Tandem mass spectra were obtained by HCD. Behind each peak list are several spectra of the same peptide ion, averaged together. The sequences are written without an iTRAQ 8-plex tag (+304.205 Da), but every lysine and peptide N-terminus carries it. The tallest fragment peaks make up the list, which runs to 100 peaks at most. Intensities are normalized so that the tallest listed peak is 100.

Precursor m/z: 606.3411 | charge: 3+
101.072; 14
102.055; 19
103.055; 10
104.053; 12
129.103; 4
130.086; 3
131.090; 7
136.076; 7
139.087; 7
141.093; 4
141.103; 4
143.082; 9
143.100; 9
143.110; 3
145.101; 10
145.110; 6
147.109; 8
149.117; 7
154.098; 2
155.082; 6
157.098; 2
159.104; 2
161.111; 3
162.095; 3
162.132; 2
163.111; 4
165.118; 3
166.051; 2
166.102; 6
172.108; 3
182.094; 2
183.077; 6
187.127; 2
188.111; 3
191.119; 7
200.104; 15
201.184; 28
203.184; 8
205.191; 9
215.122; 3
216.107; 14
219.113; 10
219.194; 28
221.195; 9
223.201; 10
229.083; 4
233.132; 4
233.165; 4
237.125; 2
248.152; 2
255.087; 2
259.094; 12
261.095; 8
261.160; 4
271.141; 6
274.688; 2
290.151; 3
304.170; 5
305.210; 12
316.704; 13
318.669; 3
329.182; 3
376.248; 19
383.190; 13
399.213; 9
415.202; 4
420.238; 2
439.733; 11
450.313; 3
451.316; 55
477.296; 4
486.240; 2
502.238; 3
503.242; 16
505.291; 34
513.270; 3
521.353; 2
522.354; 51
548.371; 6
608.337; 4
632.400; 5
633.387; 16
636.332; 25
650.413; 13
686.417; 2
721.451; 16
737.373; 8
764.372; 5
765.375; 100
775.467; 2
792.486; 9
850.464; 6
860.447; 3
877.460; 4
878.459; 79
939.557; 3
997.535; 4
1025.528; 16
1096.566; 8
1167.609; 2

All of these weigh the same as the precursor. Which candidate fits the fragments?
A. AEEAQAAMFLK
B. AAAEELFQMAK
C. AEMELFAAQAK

(C)

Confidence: very high
Fragment ions:
  101.072 immonium Q
  102.055 immonium E
  104.053 immonium M
  143.082 int AA
  172.108 int AQ-CO
  191.119 int FA-CO
  200.104 int AQ
  219.113 int FA
  233.165 int LF-CO
  261.160 int LF
  271.141 int AAQ
  290.151 int FAA
  305.210 tag ion
  376.248 b1
  451.316 y1
  477.296 a2
  505.291 b2
  522.354 y2
  608.337 a3
  632.400 y3-H2O
  633.387 y3-NH3
  636.332 b3
  650.413 y3
  721.451 y4
  737.373 a4
  765.375 b4
  775.467 y5-NH3
  792.486 y5
  850.464 a5
  860.447 b5-H2O
  878.459 b5
  939.557 y6
  997.535 a6
  1025.528 b6
  1096.566 b7
  1167.609 b8